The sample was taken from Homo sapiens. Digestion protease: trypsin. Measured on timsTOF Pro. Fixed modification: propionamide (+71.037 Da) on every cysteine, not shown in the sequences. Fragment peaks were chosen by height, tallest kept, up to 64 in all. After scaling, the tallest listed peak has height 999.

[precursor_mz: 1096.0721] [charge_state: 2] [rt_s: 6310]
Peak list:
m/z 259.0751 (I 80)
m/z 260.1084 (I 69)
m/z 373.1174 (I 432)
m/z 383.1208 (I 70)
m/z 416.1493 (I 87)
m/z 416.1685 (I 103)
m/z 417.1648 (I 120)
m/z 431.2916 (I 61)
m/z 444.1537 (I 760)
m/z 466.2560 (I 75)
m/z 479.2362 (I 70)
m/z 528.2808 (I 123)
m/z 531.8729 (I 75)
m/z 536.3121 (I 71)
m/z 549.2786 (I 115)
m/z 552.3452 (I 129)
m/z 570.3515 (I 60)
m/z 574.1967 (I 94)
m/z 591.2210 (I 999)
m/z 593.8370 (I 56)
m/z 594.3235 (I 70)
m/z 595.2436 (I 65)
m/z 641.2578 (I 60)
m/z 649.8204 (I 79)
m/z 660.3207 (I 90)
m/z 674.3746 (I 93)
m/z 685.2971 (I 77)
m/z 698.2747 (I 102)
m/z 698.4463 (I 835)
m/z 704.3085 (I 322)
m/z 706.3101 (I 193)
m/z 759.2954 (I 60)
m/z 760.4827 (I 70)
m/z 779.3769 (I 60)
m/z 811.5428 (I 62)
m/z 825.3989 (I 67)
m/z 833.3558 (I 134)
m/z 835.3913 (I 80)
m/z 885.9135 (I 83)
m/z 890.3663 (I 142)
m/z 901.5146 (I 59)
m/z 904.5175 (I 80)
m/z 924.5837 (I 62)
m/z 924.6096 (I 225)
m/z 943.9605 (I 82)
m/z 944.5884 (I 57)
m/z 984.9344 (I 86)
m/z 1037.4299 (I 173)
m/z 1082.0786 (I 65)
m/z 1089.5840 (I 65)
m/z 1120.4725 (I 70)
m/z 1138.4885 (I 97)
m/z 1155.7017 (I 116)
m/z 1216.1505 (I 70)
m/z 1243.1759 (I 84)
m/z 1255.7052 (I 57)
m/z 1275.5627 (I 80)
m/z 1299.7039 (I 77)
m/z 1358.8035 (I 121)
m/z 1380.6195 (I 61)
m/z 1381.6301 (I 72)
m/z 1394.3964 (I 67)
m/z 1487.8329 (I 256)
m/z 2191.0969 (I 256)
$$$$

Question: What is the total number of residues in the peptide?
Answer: Peptide length = 19 residues.

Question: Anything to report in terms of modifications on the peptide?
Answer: Yes. Modification(s): cyclisation to pyroglutamate on the N-terminus and oxidation on M2.

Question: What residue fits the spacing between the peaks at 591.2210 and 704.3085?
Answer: gap=113.0875; residue=leucine or isoleucine (L/I); residue mass=113.0841

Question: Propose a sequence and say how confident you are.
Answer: [Gln->pyro-Glu]-QM[Oxidation]NAFLEGFTELLPIDLIK
Confidence: very high

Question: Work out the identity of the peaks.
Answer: 259.0751 is b2; 373.1174 is b3; 444.1537 is b4; 574.1967 is b5-NH3; 591.2210 is b5; 698.4463 is y6; 704.3085 is b6; 811.5428 is y7; 833.3558 is b7; 890.3663 is b8; 901.5146 is y16-NH3 2+; 924.6096 is y8; 1037.4299 is b9; 1120.4725 is b10-H2O; 1138.4885 is b10; 1358.8035 is y12; 1380.6195 is b12; 1381.6301 is b12 13C; 1487.8329 is y13

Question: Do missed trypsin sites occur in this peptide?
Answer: There are none.

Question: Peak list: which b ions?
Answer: b2, b3, b4, b5, b6, b7, b8, b9, b10 and b12.

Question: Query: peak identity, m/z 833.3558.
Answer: m/z 833.3558 is assigned as b7, that is, the first 7 residues (QMNAFLE), charge 1+.